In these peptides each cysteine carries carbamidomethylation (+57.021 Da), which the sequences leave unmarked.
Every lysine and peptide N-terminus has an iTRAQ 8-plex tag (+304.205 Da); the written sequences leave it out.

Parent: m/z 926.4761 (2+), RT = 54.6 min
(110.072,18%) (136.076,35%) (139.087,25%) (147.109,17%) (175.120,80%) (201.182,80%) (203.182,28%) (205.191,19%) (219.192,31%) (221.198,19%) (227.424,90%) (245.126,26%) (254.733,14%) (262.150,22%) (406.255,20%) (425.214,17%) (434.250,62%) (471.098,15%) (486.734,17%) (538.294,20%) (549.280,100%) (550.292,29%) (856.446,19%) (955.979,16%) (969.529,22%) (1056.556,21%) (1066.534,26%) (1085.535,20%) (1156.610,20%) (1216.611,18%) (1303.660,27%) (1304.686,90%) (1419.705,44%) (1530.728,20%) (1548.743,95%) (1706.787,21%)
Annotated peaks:
y1 175.120
y2 262.150
y3 425.214
y4 538.294
y10 1156.610
y11 1303.660
b1 434.250
b2 549.280
y2-NH3 245.126
b7-H2O 1066.534
a1 406.255
Imm-Y 136.076
First choice: EDFTSLSMVLYSR, 99%
Modified residues: only the fixed ones | Calculated monoisotopic mass: 1850.9391 Da | Precursor mass error: -0.8 ppm | Matched intensity: 37% | Bond coverage: 7 of 12 | Neutral mass: 1850.938 Da | Order not fixed by the main ion series: T4-V9

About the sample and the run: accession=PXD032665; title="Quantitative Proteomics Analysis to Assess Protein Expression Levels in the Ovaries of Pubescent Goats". The biological source of the sample is Capra hircus. Recorded for this sample: strain: Anhui white goat; material: ovary; itraq mix: prepubertal and pubertal ovaries. The peptides result from digestion with trypsin. Instrument of acquisition: Q Exactive HF.